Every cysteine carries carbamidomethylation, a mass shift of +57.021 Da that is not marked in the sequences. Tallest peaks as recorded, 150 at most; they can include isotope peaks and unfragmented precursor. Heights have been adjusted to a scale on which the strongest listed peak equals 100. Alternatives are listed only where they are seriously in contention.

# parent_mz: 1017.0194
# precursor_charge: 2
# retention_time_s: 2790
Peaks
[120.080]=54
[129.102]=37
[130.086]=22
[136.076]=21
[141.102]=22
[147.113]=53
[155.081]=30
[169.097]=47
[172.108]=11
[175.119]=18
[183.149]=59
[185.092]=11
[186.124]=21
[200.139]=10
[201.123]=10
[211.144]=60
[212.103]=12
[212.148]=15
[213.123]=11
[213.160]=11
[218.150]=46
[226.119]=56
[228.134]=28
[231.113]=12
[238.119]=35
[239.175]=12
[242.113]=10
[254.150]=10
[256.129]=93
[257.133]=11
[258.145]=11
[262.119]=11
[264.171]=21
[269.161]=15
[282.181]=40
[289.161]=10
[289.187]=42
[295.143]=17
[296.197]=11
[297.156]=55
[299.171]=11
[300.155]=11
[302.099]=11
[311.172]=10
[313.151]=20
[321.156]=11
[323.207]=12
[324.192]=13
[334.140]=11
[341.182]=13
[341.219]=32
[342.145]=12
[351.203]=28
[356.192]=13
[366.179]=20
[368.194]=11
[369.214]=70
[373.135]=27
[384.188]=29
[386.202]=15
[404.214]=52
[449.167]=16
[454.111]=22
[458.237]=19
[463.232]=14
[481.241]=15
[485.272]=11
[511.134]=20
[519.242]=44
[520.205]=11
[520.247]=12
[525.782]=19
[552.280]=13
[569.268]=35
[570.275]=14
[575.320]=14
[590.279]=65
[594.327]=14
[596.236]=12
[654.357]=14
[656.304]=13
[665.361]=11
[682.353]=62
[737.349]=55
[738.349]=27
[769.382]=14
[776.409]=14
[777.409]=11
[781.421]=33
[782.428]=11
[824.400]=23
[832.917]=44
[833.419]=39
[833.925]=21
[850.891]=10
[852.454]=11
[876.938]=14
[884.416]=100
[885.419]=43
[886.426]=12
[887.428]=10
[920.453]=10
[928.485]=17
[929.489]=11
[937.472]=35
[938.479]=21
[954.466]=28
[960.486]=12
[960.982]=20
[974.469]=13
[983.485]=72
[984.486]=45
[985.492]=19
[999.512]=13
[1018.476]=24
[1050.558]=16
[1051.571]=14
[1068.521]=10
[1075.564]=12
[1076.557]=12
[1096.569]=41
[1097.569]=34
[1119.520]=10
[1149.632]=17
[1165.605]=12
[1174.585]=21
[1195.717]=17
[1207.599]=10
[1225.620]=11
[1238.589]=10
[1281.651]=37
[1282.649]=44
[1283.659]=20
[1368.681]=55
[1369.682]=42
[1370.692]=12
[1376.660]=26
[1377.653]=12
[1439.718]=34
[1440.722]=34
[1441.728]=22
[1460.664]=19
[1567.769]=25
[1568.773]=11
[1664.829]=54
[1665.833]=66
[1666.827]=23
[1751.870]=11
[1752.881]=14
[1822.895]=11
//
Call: LPASPGAASGQIVFFADDAAK - almost certain, 99%
Mods: none
Error: -1.1 ppm
Cleavages seen: 18 of 20
Observed mass: 2032.024 Da
Fragment matches: 120.080 -> F immonium | 129.102 -> y1-18 | 130.086 -> y1-17 | 141.102 -> int PA-28 | 147.113 -> y1 | 155.081 -> int PG | 169.097 -> int PA | 183.149 -> a2 | 185.092 -> int SP | 200.139 -> y2-18 | 201.123 -> y2-17 | 211.144 -> b2 | 212.148 -> b2 isotope | 213.160 -> int IV | 218.150 -> y2 | 226.119 -> int PGA | 238.119 -> int PAS-18 | 242.113 -> int SPG | 256.129 -> int PAS | 257.133 -> int PAS isotope | 264.171 -> b3-18 | 282.181 -> b3 | 289.187 -> y3 | 295.143 -> int FF | 297.156 -> int PGAA | 299.171 -> int GQI | 302.099 -> int ADD | 313.151 -> int ASPG | 334.140 -> int FAD | 341.219 -> a4 | 351.203 -> b4-18 | 366.179 -> int FFA | 369.214 -> b4 | 373.135 -> int ADDA | 384.188 -> int PGAAS | 386.202 -> y4-18 | 404.214 -> y4 | 449.167 -> int FADD | 481.241 -> int PASPGA | 519.242 -> y5 | 520.247 -> y5 isotope | 590.279 -> y6 | 594.327 -> b7 | 665.361 -> b8 | 737.349 -> y7 | 738.349 -> y7 isotope | 824.400 -> y17-17^2+ | 832.917 -> y17^2+ | 833.419 -> y17^2+ isotope | 833.925 -> y17^2+ 2nd isotope | 884.416 -> y8 | 885.419 -> y8 isotope | 886.426 -> y8 2nd isotope | 887.428 -> y8 3rd isotope | 920.453 -> b11-17 | 937.472 -> b11 | 938.479 -> b11 isotope | 960.486 -> y20^2+ | 960.982 -> y20^2+ isotope | 983.485 -> y9 | 984.486 -> y9 isotope | 985.492 -> y9 2nd isotope | 1050.558 -> b12 | 1051.571 -> b12 isotope | 1096.569 -> y10 | 1097.569 -> y10 isotope | 1149.632 -> b13 | 1207.599 -> y11-17 | 1281.651 -> y12 | 1282.649 -> y12 isotope | 1283.659 -> y12 2nd isotope | 1368.681 -> y13 | 1369.682 -> y13 isotope | 1370.692 -> y13 2nd isotope | 1439.718 -> y14 | 1440.722 -> y14 isotope | 1441.728 -> y14 2nd isotope | 1567.769 -> y16 | 1568.773 -> y16 isotope | 1664.829 -> y17 | 1665.833 -> y17 isotope | 1666.827 -> y17 2nd isotope | 1751.870 -> y18 | 1752.881 -> y18 isotope | 1822.895 -> y19

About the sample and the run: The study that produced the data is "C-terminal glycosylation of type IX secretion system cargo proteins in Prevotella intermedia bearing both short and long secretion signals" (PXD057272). The sample was sourced from Prevotella intermedia ATCC 25611 = DSM 20706. Sample details: strain: ATCC 25611; medium: brain-heart infusion and tryptic soy broth with hemin, vitamin K and cysteine; time: 24 h growth. Enzyme used for proteolysis: trypsin. Analysis was carried out on Orbitrap Fusion Lumos.